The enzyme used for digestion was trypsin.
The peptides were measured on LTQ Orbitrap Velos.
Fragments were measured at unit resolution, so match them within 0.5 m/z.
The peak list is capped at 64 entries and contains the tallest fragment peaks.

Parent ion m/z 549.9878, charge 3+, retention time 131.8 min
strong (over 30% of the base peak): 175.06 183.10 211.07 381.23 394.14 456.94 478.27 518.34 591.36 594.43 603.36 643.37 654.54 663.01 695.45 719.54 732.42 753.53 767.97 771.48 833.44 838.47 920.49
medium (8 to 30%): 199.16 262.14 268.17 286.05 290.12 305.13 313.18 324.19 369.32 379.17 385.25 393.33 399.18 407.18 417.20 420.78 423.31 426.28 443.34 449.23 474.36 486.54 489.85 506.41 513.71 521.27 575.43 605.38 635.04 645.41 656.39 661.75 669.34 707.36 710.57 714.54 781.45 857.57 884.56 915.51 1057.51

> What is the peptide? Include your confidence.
{"LPIGPLHSTEETLLK": "99%"}

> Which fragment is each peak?
474.36 -> y4, 603.36 -> y5, 732.42 -> y6, 833.44 -> y7, 417.20 -> y7++, 920.49 -> y8, 1057.51 -> y9, 663.01 -> y12++, 719.54 -> y13++, 767.97 -> y14++, 211.07 -> b2, 324.19 -> b3, 381.23 -> b4, 478.27 -> b5, 591.36 -> b6, 399.18 -> b8-H2O++, 183.10 -> a2